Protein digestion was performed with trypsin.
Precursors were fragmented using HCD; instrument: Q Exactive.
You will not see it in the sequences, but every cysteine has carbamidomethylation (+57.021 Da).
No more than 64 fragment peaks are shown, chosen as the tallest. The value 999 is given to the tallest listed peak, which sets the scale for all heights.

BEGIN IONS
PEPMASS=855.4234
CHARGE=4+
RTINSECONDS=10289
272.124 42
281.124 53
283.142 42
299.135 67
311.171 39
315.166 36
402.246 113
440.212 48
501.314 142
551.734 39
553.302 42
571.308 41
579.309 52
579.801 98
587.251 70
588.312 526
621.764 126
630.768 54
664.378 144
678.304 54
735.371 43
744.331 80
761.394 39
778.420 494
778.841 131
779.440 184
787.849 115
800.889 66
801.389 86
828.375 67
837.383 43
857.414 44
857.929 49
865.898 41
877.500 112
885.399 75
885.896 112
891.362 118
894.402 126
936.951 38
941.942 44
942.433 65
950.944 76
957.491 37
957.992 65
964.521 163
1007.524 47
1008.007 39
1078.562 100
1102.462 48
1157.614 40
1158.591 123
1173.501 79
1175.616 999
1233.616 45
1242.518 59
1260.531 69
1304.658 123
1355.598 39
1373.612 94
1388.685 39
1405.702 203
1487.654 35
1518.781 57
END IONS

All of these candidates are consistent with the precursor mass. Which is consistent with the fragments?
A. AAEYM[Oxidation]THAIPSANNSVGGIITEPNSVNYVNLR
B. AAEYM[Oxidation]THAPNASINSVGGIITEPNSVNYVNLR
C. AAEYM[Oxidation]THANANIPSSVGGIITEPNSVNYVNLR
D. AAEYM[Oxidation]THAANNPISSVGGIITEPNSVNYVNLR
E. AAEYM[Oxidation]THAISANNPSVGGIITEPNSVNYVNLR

The answer is B, AAEYM[Oxidation]THAPNASINSVGGIITEPNSVNYVNLR. How many b and y ions match? 22 for A, 27 for B, 21 for C, 21 for D and 21 for E.

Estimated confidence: 99%
Identified fragments:
b3 272.124
internal PNS-H2O 281.124
internal APN 283.142
internal PNS 299.135
internal SIN 315.166
y3 402.246
y4 501.314
b10^2 551.734
y10-H2O^2 579.309
y10-NH3^2 579.801
b11^2 587.251
y10^2 588.312
b12-H2O^2 621.764
b12^2 630.768
y5 664.378
b13-H2O^2 678.304
b14^2 744.331
y6-NH3 761.394
y6 778.420
b15-H2O^2 778.841
b15^2 787.849
b16-H2O^2 828.375
b16^2 837.383
b17^2 865.898
b18-H2O^2 885.399
b18-NH3^2 885.896
b8 891.362
b18^2 894.402
b19-H2O^2 941.942
b19-NH3^2 942.433
b19^2 950.944
y18-NH3^2 957.992
y8 964.521
y9 1078.562
b10 1102.462
y10-H2O 1157.614
y10-NH3 1158.591
b11 1173.501
y10 1175.616
b12-H2O 1242.518
b12 1260.531
y11 1304.658
b13-H2O 1355.598
b13 1373.612
y12-NH3 1388.685
y12 1405.702
b14 1487.654
y13 1518.781